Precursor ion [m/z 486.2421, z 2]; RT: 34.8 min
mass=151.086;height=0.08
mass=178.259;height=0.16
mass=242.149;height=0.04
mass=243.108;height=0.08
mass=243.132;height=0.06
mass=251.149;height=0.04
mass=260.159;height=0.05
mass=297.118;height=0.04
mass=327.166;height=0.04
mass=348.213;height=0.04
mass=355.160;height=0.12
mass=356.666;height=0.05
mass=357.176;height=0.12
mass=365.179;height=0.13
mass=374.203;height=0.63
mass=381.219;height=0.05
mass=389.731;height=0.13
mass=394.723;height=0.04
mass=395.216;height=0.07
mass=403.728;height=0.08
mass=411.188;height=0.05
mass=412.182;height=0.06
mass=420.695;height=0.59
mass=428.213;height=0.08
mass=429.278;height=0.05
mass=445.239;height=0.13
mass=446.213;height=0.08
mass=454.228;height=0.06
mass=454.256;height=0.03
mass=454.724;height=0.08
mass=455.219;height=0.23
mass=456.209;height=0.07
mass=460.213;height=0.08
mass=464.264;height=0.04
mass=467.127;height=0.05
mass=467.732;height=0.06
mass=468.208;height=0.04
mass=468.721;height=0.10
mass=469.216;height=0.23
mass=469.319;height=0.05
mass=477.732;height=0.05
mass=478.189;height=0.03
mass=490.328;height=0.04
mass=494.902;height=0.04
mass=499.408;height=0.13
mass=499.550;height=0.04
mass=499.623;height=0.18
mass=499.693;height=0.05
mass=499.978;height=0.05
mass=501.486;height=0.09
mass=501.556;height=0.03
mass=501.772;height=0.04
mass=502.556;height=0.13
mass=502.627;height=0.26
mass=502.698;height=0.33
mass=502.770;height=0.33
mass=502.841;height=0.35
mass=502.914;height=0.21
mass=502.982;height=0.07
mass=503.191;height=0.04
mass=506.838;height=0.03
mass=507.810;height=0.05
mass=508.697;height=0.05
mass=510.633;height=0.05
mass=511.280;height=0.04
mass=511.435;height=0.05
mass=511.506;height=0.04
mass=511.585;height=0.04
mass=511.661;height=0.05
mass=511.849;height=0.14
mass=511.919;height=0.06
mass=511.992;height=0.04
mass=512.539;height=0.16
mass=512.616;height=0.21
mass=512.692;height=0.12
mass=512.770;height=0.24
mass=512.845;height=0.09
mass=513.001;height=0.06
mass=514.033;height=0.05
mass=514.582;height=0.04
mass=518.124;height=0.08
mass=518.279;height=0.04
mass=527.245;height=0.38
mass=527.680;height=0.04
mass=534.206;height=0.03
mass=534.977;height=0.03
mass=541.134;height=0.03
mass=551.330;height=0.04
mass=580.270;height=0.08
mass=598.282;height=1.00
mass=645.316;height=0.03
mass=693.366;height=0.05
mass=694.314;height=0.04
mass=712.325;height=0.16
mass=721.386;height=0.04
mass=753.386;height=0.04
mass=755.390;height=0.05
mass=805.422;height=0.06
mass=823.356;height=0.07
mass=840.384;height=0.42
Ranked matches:
1. TPQEAANQL (prob. 0.98)
Mods: none
Formula: C40H66N12O16
Calculated monoisotopic mass: 970.4720 Da
Error: -2.4 ppm
Explained intensity: 32%
Bond coverage: 6 of 8
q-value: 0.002
Source protein: Protein NYNRIN (NYNRIN, Q9P2P1)
Position in protein: 276-284
Taxon: Homo sapiens
Marked peaks: y2-H2O = 242.149, y2-NH3 = 243.132, y2 = 260.159, b3 = 327.166, internal PQE = 355.160, y3-NH3 = 357.176, y3 = 374.203, y4-NH3 = 428.213, y4 = 445.239, b4 = 456.209, precursor-NH3^2+ = 477.732, b5 = 527.245, b6-H2O = 580.270, b6 = 598.282, y6 = 645.316, b7-H2O = 694.314, b7 = 712.325, b8-NH3 = 823.356, b8 = 840.384

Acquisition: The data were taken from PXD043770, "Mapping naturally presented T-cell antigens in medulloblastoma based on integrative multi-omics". Sample organism: Homo sapiens. The sample: material: brain tumor tissue; clinical group: medulloblastoma; extract: HLA class I immunoprecipitation (W6/32). Digestion: none; peptides measured without protease treatment. Instrument: Orbitrap Fusion Lumos, CID.